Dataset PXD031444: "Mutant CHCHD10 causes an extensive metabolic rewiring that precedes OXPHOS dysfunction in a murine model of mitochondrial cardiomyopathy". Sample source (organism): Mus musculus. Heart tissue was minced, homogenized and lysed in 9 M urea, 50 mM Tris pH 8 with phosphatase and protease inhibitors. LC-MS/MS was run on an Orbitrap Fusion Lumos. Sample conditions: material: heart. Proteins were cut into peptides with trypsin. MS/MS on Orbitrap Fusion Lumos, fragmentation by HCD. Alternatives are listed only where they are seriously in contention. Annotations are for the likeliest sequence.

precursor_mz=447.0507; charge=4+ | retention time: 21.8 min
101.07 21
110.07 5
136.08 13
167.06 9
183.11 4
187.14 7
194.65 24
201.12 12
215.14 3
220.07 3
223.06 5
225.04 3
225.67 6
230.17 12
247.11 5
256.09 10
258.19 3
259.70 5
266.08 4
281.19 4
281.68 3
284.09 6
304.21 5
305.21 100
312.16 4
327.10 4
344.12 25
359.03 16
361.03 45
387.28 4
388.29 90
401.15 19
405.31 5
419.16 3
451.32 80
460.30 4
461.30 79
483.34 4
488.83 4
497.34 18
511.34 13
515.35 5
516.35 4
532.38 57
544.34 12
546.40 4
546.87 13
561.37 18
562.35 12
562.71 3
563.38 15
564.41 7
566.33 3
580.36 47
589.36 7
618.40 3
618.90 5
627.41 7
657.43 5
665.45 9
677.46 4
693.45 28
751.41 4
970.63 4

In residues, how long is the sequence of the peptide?
7 residues long.

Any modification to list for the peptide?
Reportable modification: yes; a TMTpro tag on K2, a TMTpro tag on K4 and a TMTpro tag on K7.

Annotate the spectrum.
101.07 (imm. Q) | 281.68 (y2-18^2) | 305.21 (cleaved tag) | 451.32 (y1) | 515.35 (b2-17) | 532.38 (b2) | 546.87 (b4^2) | 562.35 (y2-18) | 562.71 (y6^3) | 563.38 (y4^2) | 580.36 (y2) | 618.40 (y5-18^2) | 618.90 (y5-17^2) | 627.41 (y5^2) | 693.45 (y3)

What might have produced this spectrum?
VK[TMTpro]QK[TMTpro]LEK[TMTpro]
Reliability: 99%

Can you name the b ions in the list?
b2 and b4.

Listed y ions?
y1, y2, y3, y4, y5 and y6.